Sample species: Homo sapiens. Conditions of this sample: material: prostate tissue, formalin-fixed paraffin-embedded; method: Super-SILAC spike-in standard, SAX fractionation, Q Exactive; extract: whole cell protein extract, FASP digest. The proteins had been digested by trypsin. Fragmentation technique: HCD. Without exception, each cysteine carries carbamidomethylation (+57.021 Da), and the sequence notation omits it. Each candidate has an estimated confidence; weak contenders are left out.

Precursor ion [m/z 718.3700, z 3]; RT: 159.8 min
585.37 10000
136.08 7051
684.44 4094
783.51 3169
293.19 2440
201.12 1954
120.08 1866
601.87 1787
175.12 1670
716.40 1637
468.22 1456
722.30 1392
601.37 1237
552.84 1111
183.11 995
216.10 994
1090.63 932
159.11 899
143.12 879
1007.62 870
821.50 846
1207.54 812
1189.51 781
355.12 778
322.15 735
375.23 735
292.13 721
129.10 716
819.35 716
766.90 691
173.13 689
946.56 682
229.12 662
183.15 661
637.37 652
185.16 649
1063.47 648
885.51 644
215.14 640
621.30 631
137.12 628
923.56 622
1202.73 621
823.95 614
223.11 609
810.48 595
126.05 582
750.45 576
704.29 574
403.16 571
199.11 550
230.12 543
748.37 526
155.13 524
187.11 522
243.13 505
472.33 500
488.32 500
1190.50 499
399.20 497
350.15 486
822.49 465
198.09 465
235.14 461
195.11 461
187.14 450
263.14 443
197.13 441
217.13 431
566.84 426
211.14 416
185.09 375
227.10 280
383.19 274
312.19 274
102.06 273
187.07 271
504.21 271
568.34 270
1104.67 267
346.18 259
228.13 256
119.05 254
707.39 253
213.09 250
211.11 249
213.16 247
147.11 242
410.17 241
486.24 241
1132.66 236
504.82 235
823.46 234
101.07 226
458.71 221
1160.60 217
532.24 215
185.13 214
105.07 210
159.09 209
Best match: LSYQN(deam)DPPFGSYVVPITVR (confidence 0.65) or LSYQ(deam)NDPPFGSYVVPITVR (confidence 0.30)
Species: Homo sapiens
Assigned peaks under the best match:
101.07	imm. Q
120.08	imm. F
136.08	imm. Y
173.13	a2
175.12	y1
183.11	b2-H2O
183.15	int PI-CO
185.09	int DP-CO
187.14	int IT-CO
195.11	int PP
197.13	int VP
201.12	b2
211.14	int PI
213.09	int DP
215.14	int IT
235.14	int YV-CO
263.14	int YV
292.13	int YQ
293.19	y5^2
312.19	int PIT
346.18	b3-H2O
375.23	y3
399.20	int PPFG
486.24	int PPFGS
488.32	y4
568.34	y5-NH3
585.37	y5
684.44	y6
704.29	b6-H2O
707.39	y13-H2O^2
716.40	y13^2
722.30	b6
783.51	y7
819.35	b7
1063.47	b9
1090.63	y10
1189.51	b11-H2O
1190.50	b11-NH3
1207.54	b11